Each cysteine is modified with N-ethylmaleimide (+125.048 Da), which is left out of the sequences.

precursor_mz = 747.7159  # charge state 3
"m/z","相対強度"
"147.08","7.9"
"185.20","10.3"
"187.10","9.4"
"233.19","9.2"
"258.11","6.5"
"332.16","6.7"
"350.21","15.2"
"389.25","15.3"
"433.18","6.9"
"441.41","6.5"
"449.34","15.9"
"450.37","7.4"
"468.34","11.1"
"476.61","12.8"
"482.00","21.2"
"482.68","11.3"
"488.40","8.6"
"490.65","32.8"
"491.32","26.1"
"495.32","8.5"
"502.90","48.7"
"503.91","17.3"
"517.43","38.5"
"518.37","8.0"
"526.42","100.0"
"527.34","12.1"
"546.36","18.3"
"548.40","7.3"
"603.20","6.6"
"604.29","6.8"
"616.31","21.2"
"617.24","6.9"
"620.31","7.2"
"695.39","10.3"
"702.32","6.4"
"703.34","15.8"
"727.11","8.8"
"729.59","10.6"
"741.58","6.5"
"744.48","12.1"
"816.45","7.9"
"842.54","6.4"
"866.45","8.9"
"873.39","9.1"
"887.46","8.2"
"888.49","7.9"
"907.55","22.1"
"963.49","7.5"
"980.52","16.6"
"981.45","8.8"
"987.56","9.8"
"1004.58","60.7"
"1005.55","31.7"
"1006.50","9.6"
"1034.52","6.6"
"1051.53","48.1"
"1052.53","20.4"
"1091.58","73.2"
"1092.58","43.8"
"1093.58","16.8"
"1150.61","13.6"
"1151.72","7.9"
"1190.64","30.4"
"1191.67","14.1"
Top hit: [+42.0106]-LGHVVM[+15.9949]GNNAVSPYQQVIEK [outside chance]
Neutral mass: 2240.126 Da
Ion assignments: 147.08 (y1+) | 389.25 (y3+) | 488.40 (y4+) | 616.31 (y5+) | 744.48 (y6+) | 907.55 (y7+) | 1004.58 (y8+) | 502.90 (y8++) | 1091.58 (y9+) | 546.36 (y9++) | 1190.64 (y10+) | 350.21 (b3+) | 449.34 (b4+) | 548.40 (b5+) | 695.39 (b6+) | 866.45 (b8+) | 980.52 (b9+) | 490.65 (b9++) | 1051.53 (b10+) | 526.42 (b10++) | 1150.61 (b11+) | 258.11 (y2-H2O+) | 987.56 (y8-NH3+) | 332.16 (b3-H2O+) | 963.49 (b9-NH3+) | 517.43 (b10-H2O++) | 185.20 (a2+) | 617.24 (y5+ iso1) | 981.45 (b9+ iso1) | 1005.55 (y8+ iso1) | 1052.53 (b10+ iso1) | 1092.58 (y9+ iso1) | 1151.72 (b11+ iso1) | 1191.67 (y10+ iso1)

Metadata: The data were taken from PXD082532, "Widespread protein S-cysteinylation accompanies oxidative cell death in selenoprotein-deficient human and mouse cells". Species in the dataset: Homo sapiens and Mus musculus. Sample conditions: extract: in-gel tryptic digest. Proteolytic enzyme: trypsin. For these measurements the instrument was Orbitrap Fusion Lumos and fragmentation was done by HCD. Low-resolution MS/MS; allow 0.5 m/z on fragment masses.